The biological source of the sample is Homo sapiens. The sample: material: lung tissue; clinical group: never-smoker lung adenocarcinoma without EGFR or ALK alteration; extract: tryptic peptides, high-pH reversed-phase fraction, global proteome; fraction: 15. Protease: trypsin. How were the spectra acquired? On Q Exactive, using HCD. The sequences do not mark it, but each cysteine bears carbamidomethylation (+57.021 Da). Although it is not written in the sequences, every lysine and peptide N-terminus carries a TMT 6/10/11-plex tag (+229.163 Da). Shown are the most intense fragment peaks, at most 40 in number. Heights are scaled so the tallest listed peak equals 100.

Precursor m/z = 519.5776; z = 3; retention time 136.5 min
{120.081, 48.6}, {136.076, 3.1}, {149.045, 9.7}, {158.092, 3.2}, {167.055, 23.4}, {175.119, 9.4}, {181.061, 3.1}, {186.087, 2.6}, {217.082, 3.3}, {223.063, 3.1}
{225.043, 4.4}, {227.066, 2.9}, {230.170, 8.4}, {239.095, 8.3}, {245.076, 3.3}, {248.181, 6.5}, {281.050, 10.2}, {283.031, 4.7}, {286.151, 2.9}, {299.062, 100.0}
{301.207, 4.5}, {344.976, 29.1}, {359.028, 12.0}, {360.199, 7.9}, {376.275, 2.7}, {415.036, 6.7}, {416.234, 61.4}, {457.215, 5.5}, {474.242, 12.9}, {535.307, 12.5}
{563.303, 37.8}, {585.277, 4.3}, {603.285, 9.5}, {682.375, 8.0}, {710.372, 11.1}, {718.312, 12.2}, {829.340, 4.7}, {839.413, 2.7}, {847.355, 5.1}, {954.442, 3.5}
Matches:
#1 ADFFEDENGQR, probability 99%
Mods: only the fixed ones | Molecular formula: C64[13C]4H98N17[15N]O24 | Monoisotopic mass: 1555.7106 Da | Error: +0.2 ppm | Bonds covered: 9 of 10 | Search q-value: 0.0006 | From protein: Fatty acid CoA ligase Acsl3 (ACSL3, O95573) | Taxon: Homo sapiens
Peak labels: imm F at 120.081 | y1-NH3 at 158.092 | y1 at 175.119 | internal GQ at 186.087 | internal ED-CO at 217.082 | internal ED-H2O at 227.066 | cleaved tag at 230.170 | internal ED at 245.076 | y2-NH3 at 286.151 | b1 at 301.207 | y3 at 360.199 | b2 at 416.234 | y4-NH3 at 457.215 | y4 at 474.242 | a3 at 535.307 | b3 at 563.303 | y5-H2O at 585.277 | y5 at 603.285 | a4 at 682.375 | b4 at 710.372 | y6 at 718.312 | y7-H2O at 829.340 | b5 at 839.413 | y7 at 847.355 | b6 at 954.442